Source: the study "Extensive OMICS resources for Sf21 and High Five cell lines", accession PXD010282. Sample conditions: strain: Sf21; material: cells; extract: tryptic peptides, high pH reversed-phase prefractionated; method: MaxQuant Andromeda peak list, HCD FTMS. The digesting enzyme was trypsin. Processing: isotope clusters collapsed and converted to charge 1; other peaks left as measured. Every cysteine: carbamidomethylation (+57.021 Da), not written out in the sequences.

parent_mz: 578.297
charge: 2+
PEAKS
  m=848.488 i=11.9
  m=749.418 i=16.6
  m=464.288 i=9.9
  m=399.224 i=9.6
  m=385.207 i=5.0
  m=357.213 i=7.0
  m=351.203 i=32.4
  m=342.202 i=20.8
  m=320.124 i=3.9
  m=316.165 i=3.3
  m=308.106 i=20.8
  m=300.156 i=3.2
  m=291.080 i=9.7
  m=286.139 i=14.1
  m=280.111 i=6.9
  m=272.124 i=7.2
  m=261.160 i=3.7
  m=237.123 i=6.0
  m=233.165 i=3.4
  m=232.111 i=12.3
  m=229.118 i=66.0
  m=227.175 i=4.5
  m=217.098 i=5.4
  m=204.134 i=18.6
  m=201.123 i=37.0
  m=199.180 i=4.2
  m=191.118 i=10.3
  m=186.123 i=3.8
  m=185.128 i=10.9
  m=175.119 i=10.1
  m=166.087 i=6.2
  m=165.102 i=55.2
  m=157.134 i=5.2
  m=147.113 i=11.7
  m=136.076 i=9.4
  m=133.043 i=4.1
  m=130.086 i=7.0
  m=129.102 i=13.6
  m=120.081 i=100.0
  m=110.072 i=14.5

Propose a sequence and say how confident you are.
FCVGDILFGK
Confidence in the match: 0.99

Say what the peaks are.
immonium F (120.081) | y1-H2O (129.102) | y1-NH3 (130.086) | immonium C(cam) (133.043) | y1 (147.113) | y2-H2O (186.123) | y2 (204.134) | internal VGD (272.124) | a2 (280.111) | internal GDI (286.139) | b2 (308.106) | internal DIL (342.202) | y3 (351.203) | internal VGDI (385.207) | internal GDIL (399.224) | y4 (464.288) | y7 (749.418) | y8 (848.488)

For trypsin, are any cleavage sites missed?
Zero missed sites.